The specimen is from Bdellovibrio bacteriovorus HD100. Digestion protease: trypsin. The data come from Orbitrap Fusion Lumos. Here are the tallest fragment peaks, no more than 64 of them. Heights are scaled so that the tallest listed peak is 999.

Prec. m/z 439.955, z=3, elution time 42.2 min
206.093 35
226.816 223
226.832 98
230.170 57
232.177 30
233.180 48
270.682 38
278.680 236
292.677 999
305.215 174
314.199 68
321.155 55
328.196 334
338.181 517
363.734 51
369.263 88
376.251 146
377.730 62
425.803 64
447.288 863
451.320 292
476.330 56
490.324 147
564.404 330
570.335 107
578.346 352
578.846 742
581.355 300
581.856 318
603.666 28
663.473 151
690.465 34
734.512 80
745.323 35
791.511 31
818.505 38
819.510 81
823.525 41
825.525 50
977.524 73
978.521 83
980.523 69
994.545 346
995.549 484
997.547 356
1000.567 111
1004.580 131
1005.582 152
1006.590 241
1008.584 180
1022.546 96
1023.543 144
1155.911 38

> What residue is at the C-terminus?
Lysine (K)

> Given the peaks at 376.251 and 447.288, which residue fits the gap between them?
The spacing of 71.037 matches alanine (A), whose residue mass is 71.037.

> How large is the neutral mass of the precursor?
The value is 1316.843 Da, the product of (m/z − 1.00728) and 3.

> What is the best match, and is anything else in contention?
(tmtpro)-AAHAVLK(tmtpro) (confidence 99%)

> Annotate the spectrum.
b(3)^2+: 292.677
b(2): 447.288
b(4)^2+: 328.196
y(2): 564.404
y(1): 451.320
whole tag: 305.215
y(3): 663.473
b(1): 376.251
y(4): 734.512
b(5)^2+: 377.730

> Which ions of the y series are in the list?
y1, y2, y3 and y4.

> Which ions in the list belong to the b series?
b1, b2, b3, b4 and b5.

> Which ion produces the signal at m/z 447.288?
For m/z 447.288, the assignment is b(2): the first 2 residues (AA), charge 1+.

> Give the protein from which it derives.
Lipoprotein (Bd2684, Q6MJT4), residues 59 to 65.